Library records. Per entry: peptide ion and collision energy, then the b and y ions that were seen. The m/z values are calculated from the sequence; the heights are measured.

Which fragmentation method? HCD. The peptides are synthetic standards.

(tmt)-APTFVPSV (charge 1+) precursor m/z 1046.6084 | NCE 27
- <301.207, 12> "b1"
- <302.171, 5> "y3"
- <499.308, 4> "b3"
- <646.376, 30> "b4"
- <745.445, 100> "b5"
- <746.408, 10> "y7"
- <929.529, 2> "b7"

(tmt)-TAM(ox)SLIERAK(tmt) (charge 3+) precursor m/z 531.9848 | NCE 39
- <302.211, 77> "y3^2"
- <331.218, 29> "b1"
- <366.732, 9> "y4^2"
- <376.276, 65> "y1"
- <402.255, 29> "b2"
- <423.274, 7> "y5^2"
- <447.313, 100> "y2"
- <479.816, 82> "y6^2"
- <523.332, 55> "y7^2"
- <549.290, 13> "b3"
- <574.321, 6> "b8^2"
- <596.850, 4> "y8^2"
- <603.414, 4> "y3"
- <632.368, 6> "y9^2"
- <636.322, 30> "b4"
- <732.457, 4> "y4"
- <749.406, 20> "b5"
- <862.491, 3> "b6"
- <1045.657, 4> "y7"

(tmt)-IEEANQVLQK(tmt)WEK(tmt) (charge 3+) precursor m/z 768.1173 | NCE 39
- <343.254, 70> "b1"
- <376.276, 100> "y1"
- <472.297, 55> "b2"
- <505.318, 43> "y2"
- <524.831, 22> "y4^2"
- <588.861, 18> "y5^2"
- <601.339, 52> "b3"
- <645.403, 25> "y6^2"
- <672.377, 35> "b4"
- <691.398, 52> "y3"
- <694.937, 10> "y7^2"
- <758.966, 8> "y8^2"
- <786.419, 32> "b5"
- <806.477, 20> "b10^2"
- <815.988, 8> "y9^2"
- <851.506, 10> "y10^2"
- <899.517, 5> "b11^2"
- <914.478, 43> "b6"
- <916.028, 8> "y11^2"
- <964.038, 10> "b12^2"
- <980.549, 12> "y12^2"
- <1013.547, 25> "b7"
- <1048.656, 15> "y4"
- <1126.631, 12> "b8"
- <1176.714, 10> "y5"
- <1254.689, 8> "b9"
- <1289.798, 10> "y6"

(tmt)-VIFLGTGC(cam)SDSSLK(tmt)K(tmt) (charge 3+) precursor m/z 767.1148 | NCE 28
- <329.239, 38> "b1"
- <367.270, 3> "y2^2"
- <376.276, 15> "y1"
- <423.812, 4> "y3^2"
- <442.323, 24> "b2"
- <467.328, 6> "y4^2"
- <510.845, 100> "y5^2"
- <568.358, 3> "y6^2"
- <589.391, 17> "b3"
- <611.874, 4> "y7^2"
- <691.889, 4> "y8^2"
- <702.475, 16> "b4"
- <720.400, 10> "y9^2"
- <733.534, 4> "y2"
- <759.497, 6> "b5"
- <770.924, 8> "y10^2"
- <799.435, 33> "y11^2"
- <846.618, 2> "y3"
- <855.977, 15> "y12^2"
- <860.544, 4> "b6"
- <917.566, 2> "b7"
- <929.511, 22> "y13^2"
- <962.534, 7> "b14^2"
- <986.053, 26> "y14^2"
- <1020.682, 2> "y5"
- <1279.655, 10> "b10"

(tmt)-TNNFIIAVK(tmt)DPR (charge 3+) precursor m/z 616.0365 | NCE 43
- <175.119, 33> "y1"
- <272.172, 100> "y2"
- <331.218, 4> "b1"
- <445.261, 3> "b2"
- <559.304, 10> "b3"
- <644.403, 1> "y9^2"
- <706.372, 10> "b4"
- <730.456, 1> "b9^2"
- <787.969, 9> "b10^2"
- <819.456, 7> "b5"
- <932.540, 3> "b6"
- <1003.577, 2> "b7"

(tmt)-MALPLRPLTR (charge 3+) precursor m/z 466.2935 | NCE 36
- <175.119, 34> "y1"
- <243.655, 7> "y4^2"
- <276.167, 4> "y2"
- <361.211, 16> "b1"
- <389.251, 4> "y3"
- <426.774, 9> "y7^2"
- <432.248, 71> "b2"
- <456.289, 14> "b6^2"
- <483.316, 2> "y8^2"
- <486.303, 80> "y4"
- <518.835, 14> "y9^2"
- <545.332, 100> "b3"
- <561.357, 7> "b8^2"
- <611.881, 10> "b9^2"
- <642.385, 4> "b4"
- <755.469, 10> "b5"
- <852.541, 10> "y7"
- <1036.663, 2> "y9"

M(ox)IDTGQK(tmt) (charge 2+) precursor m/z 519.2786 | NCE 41
- <261.127, 30> "b2"
- <376.154, 21> "b3"
- <376.276, 100> "y1"
- <504.334, 28> "y2"
- <561.356, 84> "y3"
- <662.403, 71> "y4"
- <777.430, 85> "y5"

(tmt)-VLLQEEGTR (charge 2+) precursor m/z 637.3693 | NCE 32
- <175.119, 56> "y1"
- <276.167, 4> "y2"
- <329.239, 100> "b1"
- <333.188, 90> "y3"
- <442.323, 67> "b2"
- <462.231, 66> "y4"
- <555.407, 59> "b3"
- <591.273, 13> "y5"
- <683.465, 49> "b4"
- <719.332, 24> "y6"
- <812.508, 58> "b5"
- <832.416, 40> "y7"
- <941.551, 44> "b6"
- <945.500, 88> "y8"
- <998.572, 17> "b7"
- <1099.620, 15> "b8"